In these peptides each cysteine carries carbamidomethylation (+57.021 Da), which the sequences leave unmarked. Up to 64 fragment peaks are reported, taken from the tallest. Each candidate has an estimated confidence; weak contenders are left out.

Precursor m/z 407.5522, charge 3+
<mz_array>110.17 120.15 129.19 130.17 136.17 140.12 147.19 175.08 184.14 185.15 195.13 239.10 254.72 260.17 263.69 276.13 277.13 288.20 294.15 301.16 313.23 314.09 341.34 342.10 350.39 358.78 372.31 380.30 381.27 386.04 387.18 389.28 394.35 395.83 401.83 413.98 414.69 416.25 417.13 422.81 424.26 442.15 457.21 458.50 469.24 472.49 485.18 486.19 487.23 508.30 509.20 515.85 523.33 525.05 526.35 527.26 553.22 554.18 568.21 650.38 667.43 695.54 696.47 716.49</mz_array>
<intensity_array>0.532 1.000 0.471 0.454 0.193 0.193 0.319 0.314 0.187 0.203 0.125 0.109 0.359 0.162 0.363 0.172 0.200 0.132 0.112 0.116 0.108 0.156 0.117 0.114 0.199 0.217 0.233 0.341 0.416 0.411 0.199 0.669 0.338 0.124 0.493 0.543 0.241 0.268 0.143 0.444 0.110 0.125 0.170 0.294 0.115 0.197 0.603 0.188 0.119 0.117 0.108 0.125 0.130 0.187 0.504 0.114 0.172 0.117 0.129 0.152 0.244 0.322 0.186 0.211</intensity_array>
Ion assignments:
| m/z | ion |
|---|---|
| 147.19 | y1+ |
| 260.17 | y2+ |
| 416.25 | y4+ |
| 553.22 | y5+ |
| 277.13 | y5++ |
| 716.49 | y6+ |
| 358.78 | y6++ |
| 422.81 | y7++ |
| 401.83 | parent-H2O+++ |
| 110.17 | H immonium |
| 120.15 | F immonium |
| 136.17 | Y immonium |
Possible identities:
* QTFQYHGVIK | 0.98
Chemical formula: C57H85N15O15
Backbone bonds with an ion: 6 of 9
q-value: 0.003
From protein: Sulfite reductase [NADPH] hemoprotein beta-component (cysI, A9W4X6)
Location: 147-156
Protein's organism: Methylorubrum extorquens
Measured neutral mass: 1219.635 Da
Order not fixed by the main ion series: Q1-F3, G7-V8

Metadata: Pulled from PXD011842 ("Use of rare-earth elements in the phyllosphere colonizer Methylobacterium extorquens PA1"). The sample originates from Methylorubrum extorquens PA1. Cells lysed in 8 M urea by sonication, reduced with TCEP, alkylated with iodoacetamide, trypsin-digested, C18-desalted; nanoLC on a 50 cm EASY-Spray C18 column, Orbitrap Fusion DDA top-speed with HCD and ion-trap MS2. Recorded for this sample: strain: PA1; material: bacterial cells. For digestion, trypsin was used. Data were collected with HCD fragmentation on Orbitrap Fusion. Fragment m/z values are accurate only to about 0.5.